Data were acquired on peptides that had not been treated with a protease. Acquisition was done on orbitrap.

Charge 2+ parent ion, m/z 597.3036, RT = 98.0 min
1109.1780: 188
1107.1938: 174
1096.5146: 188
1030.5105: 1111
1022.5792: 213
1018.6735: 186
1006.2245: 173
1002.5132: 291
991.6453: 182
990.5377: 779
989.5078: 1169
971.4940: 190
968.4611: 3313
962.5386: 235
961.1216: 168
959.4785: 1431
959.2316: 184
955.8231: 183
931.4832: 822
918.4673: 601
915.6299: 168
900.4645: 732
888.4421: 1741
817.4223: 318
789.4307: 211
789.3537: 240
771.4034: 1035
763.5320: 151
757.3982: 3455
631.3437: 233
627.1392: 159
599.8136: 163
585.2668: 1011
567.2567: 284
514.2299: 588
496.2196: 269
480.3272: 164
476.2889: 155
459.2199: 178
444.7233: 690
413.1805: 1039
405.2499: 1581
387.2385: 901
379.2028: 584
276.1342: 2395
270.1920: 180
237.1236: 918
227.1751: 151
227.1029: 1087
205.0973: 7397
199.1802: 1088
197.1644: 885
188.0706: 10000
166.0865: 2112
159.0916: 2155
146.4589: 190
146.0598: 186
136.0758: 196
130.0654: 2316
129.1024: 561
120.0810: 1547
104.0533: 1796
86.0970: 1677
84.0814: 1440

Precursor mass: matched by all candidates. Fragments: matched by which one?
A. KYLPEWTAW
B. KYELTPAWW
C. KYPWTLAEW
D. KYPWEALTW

KYLPEWTAW, listed as A. b and y ions with a match: 8 for A, 2 for B, 3 for C and 2 for D.

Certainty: 99%
Assigned peaks:
* 205.0973 = y1
* 276.1342 = y2
* 789.3537 = y6
* 405.2499 = b3
* 631.3437 = b5
* 817.4223 = b6
* 918.4673 = b7
* 989.5078 = b8
* 387.2385 = b3-H2O
* 900.4645 = b7-H2O
* 971.4940 = b8-H2O
* 789.4307 = a6
* 413.1805 = int(PEW)
* 514.2299 = int(PEWT)
* 585.2668 = int(PEWTA)
* 84.0814 = imm(K-NH3)
* 86.0970 = imm(L/I)
* 136.0758 = imm(Y)
* 159.0916 = imm(W)